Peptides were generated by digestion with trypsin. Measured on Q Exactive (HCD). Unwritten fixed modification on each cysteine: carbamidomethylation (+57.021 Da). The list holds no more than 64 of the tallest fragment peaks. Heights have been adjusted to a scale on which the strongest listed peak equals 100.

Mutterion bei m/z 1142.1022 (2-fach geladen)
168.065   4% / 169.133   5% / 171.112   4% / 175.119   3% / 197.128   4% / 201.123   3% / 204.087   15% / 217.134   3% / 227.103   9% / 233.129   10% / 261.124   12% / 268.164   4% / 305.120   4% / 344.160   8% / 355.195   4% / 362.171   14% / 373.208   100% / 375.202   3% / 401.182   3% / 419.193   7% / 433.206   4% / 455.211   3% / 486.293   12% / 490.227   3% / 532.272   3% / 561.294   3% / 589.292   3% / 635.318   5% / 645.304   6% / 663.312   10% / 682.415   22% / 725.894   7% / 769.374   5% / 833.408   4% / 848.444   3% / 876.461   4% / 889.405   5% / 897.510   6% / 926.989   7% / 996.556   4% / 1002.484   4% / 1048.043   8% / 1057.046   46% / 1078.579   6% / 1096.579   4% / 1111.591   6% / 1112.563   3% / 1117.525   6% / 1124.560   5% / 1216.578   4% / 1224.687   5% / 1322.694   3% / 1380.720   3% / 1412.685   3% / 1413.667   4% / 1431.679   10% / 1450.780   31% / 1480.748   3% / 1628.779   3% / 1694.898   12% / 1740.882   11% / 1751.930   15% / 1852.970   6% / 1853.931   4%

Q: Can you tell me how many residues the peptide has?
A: Residues: 21.

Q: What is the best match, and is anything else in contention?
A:
* AVPYTGPFPELDVSQPVIPEK 99%

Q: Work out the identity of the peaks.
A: VP-CO internal 169.133, b2+ 171.112, VP internal 197.128, PE internal 227.103, PY-CO internal 233.129, PY internal 261.124, b3+ 268.164, PYT-H2O internal 344.160, y3-H2O+ 355.195, PYT internal 362.171, y3+ 373.208, PYTG internal 419.193, PELD internal 455.211, y4+ 486.293, b5+ 532.272, b6+ 589.292, PYTGPF internal 663.312, y6+ 682.415, y13++ 725.894, b8+ 833.408, y16++ 876.461, y8+ 897.510, y17++ 926.989, y9+ 996.556, y19-H2O++ 1048.043, y19++ 1057.046, y10+ 1111.591, y11+ 1224.687, y13+ 1450.780, y15+ 1694.898, y16+ 1751.930, y17+ 1852.970

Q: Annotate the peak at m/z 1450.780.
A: m/z 1450.780 is due to y13+, that is, the last 13 residues (PELDVSQPVIPEK), charge 1+.